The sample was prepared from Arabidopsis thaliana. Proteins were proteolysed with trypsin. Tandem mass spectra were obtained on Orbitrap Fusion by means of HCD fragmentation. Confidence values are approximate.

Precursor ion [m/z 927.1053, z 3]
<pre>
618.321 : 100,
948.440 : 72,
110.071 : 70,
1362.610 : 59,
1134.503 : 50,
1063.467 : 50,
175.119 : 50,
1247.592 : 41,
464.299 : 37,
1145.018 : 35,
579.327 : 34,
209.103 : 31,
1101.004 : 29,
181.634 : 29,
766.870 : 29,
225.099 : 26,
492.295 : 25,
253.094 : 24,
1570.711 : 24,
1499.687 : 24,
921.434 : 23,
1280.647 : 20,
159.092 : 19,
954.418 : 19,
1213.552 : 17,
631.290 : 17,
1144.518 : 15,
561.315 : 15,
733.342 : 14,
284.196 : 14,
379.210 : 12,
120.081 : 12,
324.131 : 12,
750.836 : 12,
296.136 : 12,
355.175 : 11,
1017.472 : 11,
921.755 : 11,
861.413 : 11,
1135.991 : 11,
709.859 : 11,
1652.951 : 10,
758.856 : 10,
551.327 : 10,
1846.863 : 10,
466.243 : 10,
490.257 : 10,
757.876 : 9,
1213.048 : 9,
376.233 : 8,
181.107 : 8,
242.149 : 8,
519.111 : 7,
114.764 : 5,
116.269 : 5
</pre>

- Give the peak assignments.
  [(110.071, "H immonium"), (120.081, "F immonium"), (159.092, "W immonium"), (175.119, "y1"), (181.107, "internal AH-28"), (209.103, "internal AH"), (225.099, "internal HS"), (242.149, "internal GIA"), (253.094, "internal HD"), (284.196, "b3"), (296.136, "internal AHS"), (324.131, "internal AHD"), (355.175, "internal PAW"), (379.210, "internal GIAH"), (464.299, "a5"), (490.257, "y4"), (492.295, "b5"), (561.315, "b6-18"), (579.327, "b6"), (618.321, "y6"), (631.290, "internal PAWFE"), (733.342, "y7"), (766.870, "b14^2"), (861.413, "y8"), (921.434, "precursor-17^3"), (948.440, "y9"), (1063.467, "y10"), (1101.004, "y20^2"), (1134.503, "y11"), (1135.991, "y21-17^2"), (1144.518, "y21^2"), (1145.018, "y21^2 13C"), (1213.048, "y22^2"), (1213.552, "y22^2 13C"), (1247.592, "y12"), (1280.647, "b12"), (1362.610, "y13"), (1499.687, "y14"), (1570.711, "y15")]

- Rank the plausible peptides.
  IGIAHSPAWFEAHDLADSQDGASIDR
Match probability: 99%